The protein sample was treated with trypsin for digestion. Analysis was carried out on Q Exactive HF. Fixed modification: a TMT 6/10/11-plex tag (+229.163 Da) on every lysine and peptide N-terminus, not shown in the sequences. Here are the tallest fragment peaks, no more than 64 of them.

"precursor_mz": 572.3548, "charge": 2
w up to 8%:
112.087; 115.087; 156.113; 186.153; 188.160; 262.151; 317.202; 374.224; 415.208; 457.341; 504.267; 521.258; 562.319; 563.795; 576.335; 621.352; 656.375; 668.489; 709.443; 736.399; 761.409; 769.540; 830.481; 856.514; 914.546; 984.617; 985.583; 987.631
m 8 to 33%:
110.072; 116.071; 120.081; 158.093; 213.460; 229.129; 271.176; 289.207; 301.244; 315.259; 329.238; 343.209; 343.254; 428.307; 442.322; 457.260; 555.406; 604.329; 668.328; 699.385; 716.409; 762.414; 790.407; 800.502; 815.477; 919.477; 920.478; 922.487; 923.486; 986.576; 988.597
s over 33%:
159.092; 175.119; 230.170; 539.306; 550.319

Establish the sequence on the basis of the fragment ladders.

The uncharged mass of the precursor at m/z 572.3548 (2+) is 1142.695 Da.

From a start of water plus a proton (19.018), the y ions read from the C-terminal end:
y1 175.119: +156.101 = R
y? 716.409: +541.290 = an unresolved gap
y? 815.477: +99.068 = V
Difference between MH+ and the last y ion: 328.23 = V with the terminal +229.16

Here is the b series, read from the N-terminus and starting from a proton (1.007):
b1 329.238: +328.231 = V with the terminal +229.16
b2 428.307: +99.069 = V
b? 709.443: +281.136 = an unresolved gap
b? 856.514: +147.071 = F
What is left from the last b ion to MH+ less water: 269.18 = a mass that would fit L/I + R

From b 856.514, y 175.119 and the neutral mass: 113.08 = L/I

Sequence with mass gaps: VV[281.136]FLR. L = Leu or Ile.

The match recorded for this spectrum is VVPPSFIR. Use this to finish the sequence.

PPS accounts for the 281.136 gap (calc. 281.138).
Peptide mass: 1142.701 Da (calculated).

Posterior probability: 0.99
Explained peaks: 175.12 y1 | 716.41 y6 | 815.48 y7 | 329.24 b1 | 428.31 b2 | 709.44 b5 | 856.51 b6 | 158.09 y1-NH3 | 271.18 y2-NH3 | 699.39 y6-NH3 | 301.24 a1 | 112.09 Imm-R-NH3 | 120.08 Imm-F | 230.17 cleaved tag